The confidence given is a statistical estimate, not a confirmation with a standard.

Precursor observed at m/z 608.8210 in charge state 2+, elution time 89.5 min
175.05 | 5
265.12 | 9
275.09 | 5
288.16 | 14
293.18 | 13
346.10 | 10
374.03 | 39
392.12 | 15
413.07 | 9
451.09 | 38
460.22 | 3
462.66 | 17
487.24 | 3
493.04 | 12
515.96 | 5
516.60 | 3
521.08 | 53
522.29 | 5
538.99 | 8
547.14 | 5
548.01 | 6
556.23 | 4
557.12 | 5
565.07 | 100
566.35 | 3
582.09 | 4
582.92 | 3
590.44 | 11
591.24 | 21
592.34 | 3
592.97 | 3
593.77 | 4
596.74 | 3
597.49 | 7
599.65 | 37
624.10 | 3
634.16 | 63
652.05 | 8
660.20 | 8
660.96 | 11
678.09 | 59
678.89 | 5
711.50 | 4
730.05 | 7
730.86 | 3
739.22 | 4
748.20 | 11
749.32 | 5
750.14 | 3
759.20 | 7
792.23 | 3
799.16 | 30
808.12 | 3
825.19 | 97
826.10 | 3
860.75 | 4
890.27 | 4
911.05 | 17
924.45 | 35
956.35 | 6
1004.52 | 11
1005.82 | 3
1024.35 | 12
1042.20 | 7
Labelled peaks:
175.05  y1
288.16  y2
451.09  y3
565.07  y4
678.09  y5
825.19  y6
413.07  y6^2
924.45  y7
462.66  y7^2
293.18  b2
392.12  b3
538.99  b4
652.05  b5
547.14  y4-H2O
275.09  b2-H2O
374.03  b3-H2O
521.08  b4-H2O
634.16  b5-H2O
748.20  b6-H2O
1024.35  b8-H2O
265.12  a2
599.65  precursor-H2O^2
678.89  y5 M+1
826.10  y6 M+1
Possible peptides:
1. EYVFLNYLR (99%)
PTMs: none
Precursor mass error: -1.1 ppm
Bond coverage: 7 of 8

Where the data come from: The proteins were cleaved with trypsin. Tandem mass spectra were obtained on Orbitrap Fusion Lumos by means of CID fragmentation. MS2 resolution: low (0.5 m/z tolerance).